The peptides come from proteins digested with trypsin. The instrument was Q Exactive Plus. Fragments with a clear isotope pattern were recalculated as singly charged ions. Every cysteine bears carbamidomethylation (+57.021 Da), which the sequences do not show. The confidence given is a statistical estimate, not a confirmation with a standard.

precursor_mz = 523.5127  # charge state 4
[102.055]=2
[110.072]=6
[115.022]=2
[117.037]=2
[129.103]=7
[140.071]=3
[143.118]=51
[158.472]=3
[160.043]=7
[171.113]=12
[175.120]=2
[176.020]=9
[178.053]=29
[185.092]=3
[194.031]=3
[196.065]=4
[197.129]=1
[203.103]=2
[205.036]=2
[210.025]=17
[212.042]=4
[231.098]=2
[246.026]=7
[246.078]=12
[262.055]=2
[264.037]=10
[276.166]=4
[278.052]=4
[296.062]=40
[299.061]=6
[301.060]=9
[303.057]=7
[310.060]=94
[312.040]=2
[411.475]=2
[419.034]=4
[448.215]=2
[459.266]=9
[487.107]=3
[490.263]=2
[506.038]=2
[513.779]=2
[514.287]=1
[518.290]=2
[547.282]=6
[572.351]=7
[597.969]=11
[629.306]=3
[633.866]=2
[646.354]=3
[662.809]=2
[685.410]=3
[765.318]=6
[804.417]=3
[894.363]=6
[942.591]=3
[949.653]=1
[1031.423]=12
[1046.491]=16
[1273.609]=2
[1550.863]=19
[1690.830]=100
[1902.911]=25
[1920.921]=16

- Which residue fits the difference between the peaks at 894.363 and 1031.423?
  The spacing of 137.060 matches histidine (H), whose residue mass is 137.059.

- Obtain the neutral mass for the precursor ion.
  The m/z less the proton mass (1.00728), all multiplied by 4, is 2090.022 Da.

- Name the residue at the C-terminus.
  Arginine, symbol R.

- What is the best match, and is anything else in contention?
  GLETPLRPPVHEMDNETR
Assignment confidence: 99%

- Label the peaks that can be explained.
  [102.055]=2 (E immonium)
[110.072]=6 (H immonium)
[115.022]=2 (unassigned)
[117.037]=2 (unassigned)
[129.103]=7 (unassigned)
[140.071]=3 (unassigned)
[143.118]=51 (a2)
[158.472]=3 (unassigned)
[160.043]=7 (unassigned)
[171.113]=12 (b2)
[175.120]=2 (y1)
[176.020]=9 (unassigned)
[178.053]=29 (unassigned)
[185.092]=3 (unassigned)
[194.031]=3 (unassigned)
[196.065]=4 (unassigned)
[197.129]=1 (unassigned)
[203.103]=2 (unassigned)
[205.036]=2 (unassigned)
[210.025]=17 (unassigned)
[212.042]=4 (unassigned)
[231.098]=2 (unassigned)
[246.026]=7 (unassigned)
[246.078]=12 (unassigned)
[262.055]=2 (unassigned)
[264.037]=10 (unassigned)
[276.166]=4 (y2)
[278.052]=4 (unassigned)
[296.062]=40 (unassigned)
[299.061]=6 (unassigned)
[301.060]=9 (unassigned)
[303.057]=7 (unassigned)
[310.060]=94 (unassigned)
[312.040]=2 (unassigned)
[411.475]=2 (unassigned)
[419.034]=4 (unassigned)
[448.215]=2 (unassigned)
[459.266]=9 (unassigned)
[487.107]=3 (unassigned)
[490.263]=2 (unassigned)
[506.038]=2 (unassigned)
[513.779]=2 (unassigned)
[514.287]=1 (unassigned)
[518.290]=2 (unassigned)
[547.282]=6 (unassigned)
[572.351]=7 (unassigned)
[597.969]=11 (y15^3)
[629.306]=3 (unassigned)
[633.866]=2 (unassigned)
[646.354]=3 (unassigned)
[662.809]=2 (y11^2)
[685.410]=3 (unassigned)
[765.318]=6 (y6)
[804.417]=3 (unassigned)
[894.363]=6 (y7)
[942.591]=3 (unassigned)
[949.653]=1 (unassigned)
[1031.423]=12 (y8)
[1046.491]=16 (unassigned)
[1273.609]=2 (unassigned)
[1550.863]=19 (unassigned)
[1690.830]=100 (y14)
[1902.911]=25 (y16-18)
[1920.921]=16 (y16)

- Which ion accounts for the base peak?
  The ion at m/z 1690.830 is y14, corresponding to the last 14 residues (PLRPPVHEMDNETR), charge 1+.

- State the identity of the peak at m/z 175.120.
  The peak at m/z 175.120 comes from y1, that is, the last residue (R), charge 1+.